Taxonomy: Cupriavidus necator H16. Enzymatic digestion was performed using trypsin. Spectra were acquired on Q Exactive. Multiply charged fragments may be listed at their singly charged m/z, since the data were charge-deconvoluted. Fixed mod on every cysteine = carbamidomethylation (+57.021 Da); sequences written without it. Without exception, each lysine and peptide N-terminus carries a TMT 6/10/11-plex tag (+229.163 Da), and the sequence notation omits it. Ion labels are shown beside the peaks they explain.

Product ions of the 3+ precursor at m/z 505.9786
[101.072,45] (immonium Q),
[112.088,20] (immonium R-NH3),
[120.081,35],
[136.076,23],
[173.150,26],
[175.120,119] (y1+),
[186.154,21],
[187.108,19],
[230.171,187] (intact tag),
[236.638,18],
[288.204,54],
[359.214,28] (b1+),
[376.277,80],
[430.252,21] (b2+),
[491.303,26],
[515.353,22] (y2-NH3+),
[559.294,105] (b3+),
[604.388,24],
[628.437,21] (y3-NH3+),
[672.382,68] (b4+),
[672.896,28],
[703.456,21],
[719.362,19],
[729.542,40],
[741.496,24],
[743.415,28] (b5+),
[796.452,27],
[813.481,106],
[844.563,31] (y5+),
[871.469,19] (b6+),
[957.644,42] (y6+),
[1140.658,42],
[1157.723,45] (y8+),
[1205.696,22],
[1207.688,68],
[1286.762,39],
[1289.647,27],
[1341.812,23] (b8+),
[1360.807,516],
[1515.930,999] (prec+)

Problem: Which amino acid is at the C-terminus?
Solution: The residue is arginine (R).

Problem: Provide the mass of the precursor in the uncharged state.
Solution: Result 1514.914 Da; calc: (m/z − 1.00728) × 3.

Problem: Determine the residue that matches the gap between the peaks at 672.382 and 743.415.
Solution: A gap of 71.033 fits alanine (A), residue mass 71.037.

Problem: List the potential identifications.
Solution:
- EAEIAQLKR (almost certain)